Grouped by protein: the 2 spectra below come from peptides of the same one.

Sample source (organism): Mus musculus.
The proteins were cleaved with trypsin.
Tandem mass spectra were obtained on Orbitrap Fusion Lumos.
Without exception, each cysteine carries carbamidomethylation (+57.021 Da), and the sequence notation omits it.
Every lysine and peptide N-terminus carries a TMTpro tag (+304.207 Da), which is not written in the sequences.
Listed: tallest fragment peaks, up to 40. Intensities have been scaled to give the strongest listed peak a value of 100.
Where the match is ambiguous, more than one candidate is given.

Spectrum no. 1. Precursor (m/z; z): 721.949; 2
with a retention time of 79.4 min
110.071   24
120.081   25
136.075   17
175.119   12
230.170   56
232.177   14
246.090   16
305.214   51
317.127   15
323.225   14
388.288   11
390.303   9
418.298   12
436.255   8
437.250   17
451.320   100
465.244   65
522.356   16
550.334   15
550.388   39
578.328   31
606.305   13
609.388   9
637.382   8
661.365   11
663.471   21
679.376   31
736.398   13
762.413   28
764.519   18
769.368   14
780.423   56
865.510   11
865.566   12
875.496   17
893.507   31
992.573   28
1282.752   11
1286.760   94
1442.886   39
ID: CLTTIVK
Match probability: 99%
Peak annotations:
451.320 → y(1)
550.388 → y(2)
663.471 → y(3)
764.519 → y(4)
865.566 → y(5)
465.244 → b(1)
578.328 → b(2)
679.376 → b(3)
780.423 → b(4)
893.507 → b(5)
992.573 → b(6)
661.365 → b(3)-H2O
762.413 → b(4)-H2O
875.496 → b(5)-H2O
437.250 → a(1)
550.334 → a(2)
865.510 → a(5)
1442.886 → p
305.214 → whole tag

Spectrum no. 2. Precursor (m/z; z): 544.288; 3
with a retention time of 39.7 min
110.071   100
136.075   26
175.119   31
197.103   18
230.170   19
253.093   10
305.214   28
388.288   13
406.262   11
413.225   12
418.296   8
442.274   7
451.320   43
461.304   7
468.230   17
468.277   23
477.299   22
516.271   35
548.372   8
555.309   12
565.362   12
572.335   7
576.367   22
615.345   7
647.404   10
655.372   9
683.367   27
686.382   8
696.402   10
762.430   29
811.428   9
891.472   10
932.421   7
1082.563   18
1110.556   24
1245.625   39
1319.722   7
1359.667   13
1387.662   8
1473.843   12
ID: YSQHDMNK
Match probability: 99%
Peak annotations:
451.320 → y(1)
565.362 → y(2)
696.402 → y(3)
811.428 → y(4)
468.277 → b(1)
555.309 → b(2)
683.367 → b(3)
468.230 → b(5)(2+)
655.372 → a(3)
110.071 → imm. H
136.075 → imm. Y
305.214 → whole tag

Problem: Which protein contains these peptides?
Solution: Annexin A1 (Anxa1, P10107).

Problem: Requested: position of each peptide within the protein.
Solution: YSQHDMNK (243-250), CLTTIVK (263-269).

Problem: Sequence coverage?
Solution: Coverage = 15/346 residues = 4%.